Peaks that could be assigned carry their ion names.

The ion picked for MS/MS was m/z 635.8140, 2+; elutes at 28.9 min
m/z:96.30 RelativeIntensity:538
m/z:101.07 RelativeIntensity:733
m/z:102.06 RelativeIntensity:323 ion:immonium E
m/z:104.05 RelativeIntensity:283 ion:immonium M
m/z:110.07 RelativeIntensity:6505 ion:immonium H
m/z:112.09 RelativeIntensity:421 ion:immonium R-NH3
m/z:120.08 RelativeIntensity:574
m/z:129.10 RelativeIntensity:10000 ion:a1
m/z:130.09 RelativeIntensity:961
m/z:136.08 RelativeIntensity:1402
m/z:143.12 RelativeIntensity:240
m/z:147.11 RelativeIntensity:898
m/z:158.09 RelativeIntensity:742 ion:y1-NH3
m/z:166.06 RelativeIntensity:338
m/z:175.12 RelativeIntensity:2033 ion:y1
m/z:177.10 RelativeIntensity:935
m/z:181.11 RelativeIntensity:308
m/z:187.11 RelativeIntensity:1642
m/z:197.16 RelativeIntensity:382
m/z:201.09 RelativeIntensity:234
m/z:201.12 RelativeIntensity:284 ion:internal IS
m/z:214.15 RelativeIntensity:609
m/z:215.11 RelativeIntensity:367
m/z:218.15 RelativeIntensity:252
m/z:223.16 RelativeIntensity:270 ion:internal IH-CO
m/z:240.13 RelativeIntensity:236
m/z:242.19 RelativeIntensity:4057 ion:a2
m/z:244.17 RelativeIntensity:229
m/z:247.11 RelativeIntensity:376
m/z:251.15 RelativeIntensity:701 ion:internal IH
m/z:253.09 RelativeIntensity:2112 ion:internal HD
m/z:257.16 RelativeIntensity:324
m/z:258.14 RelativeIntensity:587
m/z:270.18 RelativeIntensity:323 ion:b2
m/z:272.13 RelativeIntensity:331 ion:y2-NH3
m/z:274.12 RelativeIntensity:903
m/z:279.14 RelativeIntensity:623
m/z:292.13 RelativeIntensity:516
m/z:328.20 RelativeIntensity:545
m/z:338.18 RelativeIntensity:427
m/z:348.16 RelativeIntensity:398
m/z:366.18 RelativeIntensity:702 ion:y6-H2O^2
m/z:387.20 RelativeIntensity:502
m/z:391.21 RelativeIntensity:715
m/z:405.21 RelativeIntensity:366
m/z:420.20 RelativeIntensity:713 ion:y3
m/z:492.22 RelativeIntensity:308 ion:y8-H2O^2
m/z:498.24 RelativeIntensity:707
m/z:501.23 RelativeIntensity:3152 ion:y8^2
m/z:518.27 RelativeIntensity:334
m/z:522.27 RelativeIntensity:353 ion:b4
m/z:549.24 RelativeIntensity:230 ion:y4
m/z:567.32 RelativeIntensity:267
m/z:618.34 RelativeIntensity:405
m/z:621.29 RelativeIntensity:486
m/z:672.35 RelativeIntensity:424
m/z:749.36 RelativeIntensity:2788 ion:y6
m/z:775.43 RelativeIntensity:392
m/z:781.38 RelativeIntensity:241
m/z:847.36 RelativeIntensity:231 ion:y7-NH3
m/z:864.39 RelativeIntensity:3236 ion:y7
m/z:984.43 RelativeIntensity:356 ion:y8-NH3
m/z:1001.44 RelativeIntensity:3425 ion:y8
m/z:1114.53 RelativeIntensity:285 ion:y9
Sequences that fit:
  [+57.0215]-VIHDISEMNR (80%)

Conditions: The origin of the sample is Escherichia coli. The proteins underwent trypsin digestion. Recorded with HCD fragmentation (instrument: Q Exactive).